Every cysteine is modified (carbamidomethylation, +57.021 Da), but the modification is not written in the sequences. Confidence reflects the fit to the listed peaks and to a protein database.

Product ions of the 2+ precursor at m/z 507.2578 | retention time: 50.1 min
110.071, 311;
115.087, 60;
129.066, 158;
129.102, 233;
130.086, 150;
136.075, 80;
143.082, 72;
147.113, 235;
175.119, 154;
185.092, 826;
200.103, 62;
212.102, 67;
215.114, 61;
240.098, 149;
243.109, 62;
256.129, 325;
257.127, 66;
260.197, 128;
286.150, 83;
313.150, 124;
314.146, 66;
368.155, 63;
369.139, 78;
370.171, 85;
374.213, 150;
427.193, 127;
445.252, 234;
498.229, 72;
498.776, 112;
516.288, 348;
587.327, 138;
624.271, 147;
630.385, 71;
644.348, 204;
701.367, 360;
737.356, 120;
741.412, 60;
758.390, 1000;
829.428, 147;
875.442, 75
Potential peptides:
#1 [Acetyl]-AAAGGGAAAAAGR - almost certain
PTMs: acetylation on the N-terminus | Chemical formula: C40H68N16O15 | Error: -3.9 ppm | Explained intensity: 69% | Protein: Ras-related protein Rab-21 (Rab21, P35282) | Protein positions: 2-14 | Protein's organism: Mus musculus | Measured neutral mass: 1012.501 Da | Order not shown by the fragments: A1-A2, A10-G12
Peak identities: 115.087 int AA-CO, 129.066 int AG, 143.082 int AA, 175.119 y1, 185.092 b2, 200.103 int AAG, 215.114 y2-NH3, 243.109 int AGGG, 256.129 b3, 286.150 y3-NH3, 313.150 b4, 370.171 b5, 374.213 y4, 427.193 b6, 445.252 y5, 498.229 b7, 516.288 y6, 587.327 y7, 644.348 y8, 701.367 y9, 758.390 y10, 829.428 y11

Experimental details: Material from Mus musculus was analysed. Protein cleavage by trypsin. Note that the data were acquired on Orbitrap Exploris 480 with HCD fragmentation.